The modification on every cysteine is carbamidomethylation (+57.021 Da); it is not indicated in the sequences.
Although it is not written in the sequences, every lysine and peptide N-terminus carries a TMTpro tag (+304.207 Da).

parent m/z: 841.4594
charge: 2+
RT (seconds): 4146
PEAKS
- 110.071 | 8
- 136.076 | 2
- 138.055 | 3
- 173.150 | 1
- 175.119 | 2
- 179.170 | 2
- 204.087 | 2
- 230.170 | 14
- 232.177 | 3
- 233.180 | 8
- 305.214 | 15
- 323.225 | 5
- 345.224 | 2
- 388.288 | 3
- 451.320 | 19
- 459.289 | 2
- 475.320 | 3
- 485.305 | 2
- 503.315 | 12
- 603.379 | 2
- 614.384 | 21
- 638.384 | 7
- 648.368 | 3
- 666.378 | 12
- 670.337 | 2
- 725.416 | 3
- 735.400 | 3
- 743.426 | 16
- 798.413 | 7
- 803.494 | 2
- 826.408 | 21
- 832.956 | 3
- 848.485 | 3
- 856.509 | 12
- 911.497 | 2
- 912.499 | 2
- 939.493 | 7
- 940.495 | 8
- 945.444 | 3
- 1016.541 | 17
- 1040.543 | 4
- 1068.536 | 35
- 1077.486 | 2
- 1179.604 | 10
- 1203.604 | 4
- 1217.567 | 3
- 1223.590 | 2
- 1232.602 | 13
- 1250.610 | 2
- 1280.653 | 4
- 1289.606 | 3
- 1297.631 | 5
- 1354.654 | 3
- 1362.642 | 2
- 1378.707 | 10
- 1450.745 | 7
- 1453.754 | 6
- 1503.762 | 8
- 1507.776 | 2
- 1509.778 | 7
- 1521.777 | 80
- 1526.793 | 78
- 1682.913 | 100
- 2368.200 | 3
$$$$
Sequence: PTYCLEYK (99%)
Molecular formula: C65[13C]14H122N12[15N]4O21S; Calculated monoisotopic mass: 1680.9042 Da; Error: +0.0 ppm; Explained intensity: 36%; Backbone bonds with an ion: 7 of 7; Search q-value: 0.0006; Protein: Glycerophosphocholine cholinephosphodiesterase ENPP6 (Enpp6, B0BND0); Residues: 151-158; Measured neutral mass: 1680.904 Da; Order taken from the database: none
Interpreted peaks:
* 1068.536 = b6
* 826.408 = b4
* 614.384 = y2
* 451.320 = y1
* 1016.541 = y5
* 743.426 = y3
* 305.214 = tag ion
* 856.509 = y4
* 666.378 = b3
* 503.315 = b2
* 1179.604 = y6
* 638.384 = a3
* 798.413 = a4
* 939.493 = b5
* 1280.653 = y7
* 1040.543 = a6
* 648.368 = b3-18
* 475.320 = a2
* 725.416 = y3-18
* 912.499 = a5 13C
* 911.497 = a5
* 136.076 = imm(Y)
* 485.305 = b2-18

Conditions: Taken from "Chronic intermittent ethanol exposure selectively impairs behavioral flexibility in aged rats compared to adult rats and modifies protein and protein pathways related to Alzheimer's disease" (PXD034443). The sample is from Rattus norvegicus. The proteins underwent trypsin digestion. The measurements were made on Q Exactive HF.